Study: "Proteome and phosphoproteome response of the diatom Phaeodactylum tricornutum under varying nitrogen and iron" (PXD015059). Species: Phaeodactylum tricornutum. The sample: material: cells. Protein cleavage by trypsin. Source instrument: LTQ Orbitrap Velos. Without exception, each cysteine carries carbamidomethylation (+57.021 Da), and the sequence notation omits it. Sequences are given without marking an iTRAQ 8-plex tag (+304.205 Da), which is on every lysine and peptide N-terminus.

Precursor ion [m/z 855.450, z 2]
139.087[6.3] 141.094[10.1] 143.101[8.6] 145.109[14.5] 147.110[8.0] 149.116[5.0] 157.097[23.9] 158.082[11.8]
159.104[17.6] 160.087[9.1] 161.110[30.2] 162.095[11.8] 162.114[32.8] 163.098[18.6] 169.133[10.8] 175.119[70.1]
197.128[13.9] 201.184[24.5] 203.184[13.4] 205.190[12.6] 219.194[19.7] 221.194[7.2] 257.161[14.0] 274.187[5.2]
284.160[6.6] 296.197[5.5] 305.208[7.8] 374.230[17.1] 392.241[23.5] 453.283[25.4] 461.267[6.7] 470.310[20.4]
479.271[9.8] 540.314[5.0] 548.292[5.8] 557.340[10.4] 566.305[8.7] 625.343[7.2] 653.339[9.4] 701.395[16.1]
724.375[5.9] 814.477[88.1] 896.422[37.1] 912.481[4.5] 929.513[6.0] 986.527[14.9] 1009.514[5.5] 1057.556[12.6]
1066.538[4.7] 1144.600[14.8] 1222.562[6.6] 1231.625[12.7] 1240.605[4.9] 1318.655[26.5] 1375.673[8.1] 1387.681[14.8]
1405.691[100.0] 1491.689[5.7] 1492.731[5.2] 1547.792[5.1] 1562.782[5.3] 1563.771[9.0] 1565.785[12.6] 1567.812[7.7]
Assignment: SSSSAGDLGSSPVVR
How sure: 0.99
Alternatives: none
Chemical formula: C63[13C]7H120N21[15N]O27 | Theoretical neutral mass: 1708.8898 Da | Bond coverage: 13 of 14 | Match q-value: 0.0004 | Protein match: ethanolamine-phosphate cytidylyltransferase (PHATRDRAFT_44584, B7FUK6) | Location: 23-37 | Order taken from the database: P12-V13
Peak annotations: 814.477 y8, 175.119 y1, 896.422 b7, 1318.655 y14, 453.283 y4-NH3, 392.241 b1, 470.310 y4, 701.395 y7, 986.527 y10, 1144.600 y12, 257.161 y2-NH3, 197.128 internal PV, 1231.625 y13, 1057.556 y11, 169.133 internal PV-CO, 557.340 y5, 479.271 b2, 653.339 b4, 566.305 b3, 625.343 a4, 461.267 b2-H2O, 1222.562 b11-H2O, 284.160 internal SPV, 929.513 y9, 724.375 b5, 548.292 b3-H2O, 1009.514 b8, 296.197 internal PVV, 274.187 y2, 540.314 y5-NH3, 1240.605 b11, 1066.538 b9, 912.481 y9-NH3